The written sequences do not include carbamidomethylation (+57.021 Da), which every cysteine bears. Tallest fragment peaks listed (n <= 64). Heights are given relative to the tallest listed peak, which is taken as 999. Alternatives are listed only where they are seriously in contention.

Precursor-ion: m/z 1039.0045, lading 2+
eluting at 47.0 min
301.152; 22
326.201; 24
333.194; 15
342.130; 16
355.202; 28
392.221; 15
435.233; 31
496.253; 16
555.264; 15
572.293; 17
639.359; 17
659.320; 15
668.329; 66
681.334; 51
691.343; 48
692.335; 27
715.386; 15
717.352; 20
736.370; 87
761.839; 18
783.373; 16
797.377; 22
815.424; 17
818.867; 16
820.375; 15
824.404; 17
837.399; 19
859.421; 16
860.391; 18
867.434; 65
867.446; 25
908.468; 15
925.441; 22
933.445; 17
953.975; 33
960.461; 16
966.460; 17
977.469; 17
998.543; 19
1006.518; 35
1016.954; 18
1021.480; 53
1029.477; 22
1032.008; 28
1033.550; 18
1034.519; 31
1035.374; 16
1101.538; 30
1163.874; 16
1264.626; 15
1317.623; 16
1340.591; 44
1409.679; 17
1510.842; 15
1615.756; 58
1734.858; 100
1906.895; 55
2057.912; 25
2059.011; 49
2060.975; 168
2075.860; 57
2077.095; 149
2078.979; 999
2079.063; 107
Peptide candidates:
1. NLDPEVFNNGIDNSIYPR | 90%
Monoisotopic mass: 2075.9912 Da; Error: +1.5 ppm; Matched intensity: 10%; Bonds covered: 5 of 17; Precursor neutral mass: 2075.994 Da
Ions assigned:
y15	1734.858
b6	668.329
y9	1034.519
y3	435.233
b7-18	797.377
y16^2	925.441
y12	1409.679
y8-17	960.461
y15-17^2	859.421
Further peaks fit a co-eluting peptide: ATQLNYASQYASVANYWK, 2+, precursor 1039.51. Ions: b3 301.152, y2 333.194, y3 496.253, y5 681.334, b6 691.343, y7 867.434, b9 977.469, y9 1101.538

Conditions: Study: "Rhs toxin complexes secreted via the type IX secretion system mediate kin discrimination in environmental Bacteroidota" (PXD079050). The sample was sourced from Chryseobacterium nematophagum. Conditions of this sample: material: culture supernatant (secreted proteins); time: overnight culture; extract: TCA precipitation. Digest: trypsin. Instrument | timsTOF HT.